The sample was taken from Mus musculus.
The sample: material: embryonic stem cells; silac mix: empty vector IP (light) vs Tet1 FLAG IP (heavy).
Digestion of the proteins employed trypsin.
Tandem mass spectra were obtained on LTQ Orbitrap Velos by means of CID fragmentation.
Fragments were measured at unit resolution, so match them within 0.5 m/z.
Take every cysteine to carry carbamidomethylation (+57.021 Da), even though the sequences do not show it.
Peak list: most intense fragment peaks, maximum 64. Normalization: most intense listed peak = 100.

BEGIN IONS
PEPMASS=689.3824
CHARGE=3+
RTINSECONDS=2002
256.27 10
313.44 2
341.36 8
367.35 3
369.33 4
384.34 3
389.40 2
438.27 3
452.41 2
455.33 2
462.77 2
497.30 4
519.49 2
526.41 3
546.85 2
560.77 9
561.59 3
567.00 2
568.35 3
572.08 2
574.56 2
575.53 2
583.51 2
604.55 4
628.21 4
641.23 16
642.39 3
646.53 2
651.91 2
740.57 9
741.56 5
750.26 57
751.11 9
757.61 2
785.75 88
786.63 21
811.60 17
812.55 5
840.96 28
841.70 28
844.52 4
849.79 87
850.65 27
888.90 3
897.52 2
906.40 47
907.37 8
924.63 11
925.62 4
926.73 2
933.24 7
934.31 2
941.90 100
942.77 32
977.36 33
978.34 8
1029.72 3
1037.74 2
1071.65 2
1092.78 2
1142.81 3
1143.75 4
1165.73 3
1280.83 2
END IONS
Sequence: IAALQAFADQLIAVDHYAK[Label:13C(6)15N(2)] (confident, 99%)
PTMs: a heavy SILAC label on K19 | Molecular formula: C89[13C]6H148N22[15N]2O27 | Monoisotopic mass: 2065.1088 Da | Share of listed intensity explained: 67% | Bond coverage: 14 of 18 | Source protein: Spectrin alpha chain, non-erythrocytic 1 (Sptan1, P16546) | Measured neutral mass: 2065.125 Da | Order taken from the database: F7-A8, V14-D15, Y17-K19
Marked peaks:
| m/z | ion |
|---|---|
| 256.27 | b3 |
| 369.33 | b4 |
| 389.40 | y3 |
| 497.30 | b5 |
| 526.41 | y4 |
| 568.35 | b6 |
| 572.08 | b11 2+ |
| 583.51 | y10 2+ |
| 641.23 | y11 2+ or y5 |
| 740.57 | y6 |
| 741.56 | y6 isotope |
| 750.26 | y13 2+ |
| 785.75 | y14 2+ |
| 811.60 | y7 |
| 812.55 | y7 isotope |
| 849.79 | y15 2+ |
| 906.40 | y16 2+ |
| 924.63 | y8 |
| 925.62 | y8 isotope |
| 941.90 | y17 2+ |
| 977.36 | y18 2+ |
| 1029.72 | b10 |
| 1037.74 | y9 |
| 1142.81 | b11 |
| 1165.73 | y10 |
| 1280.83 | y11 |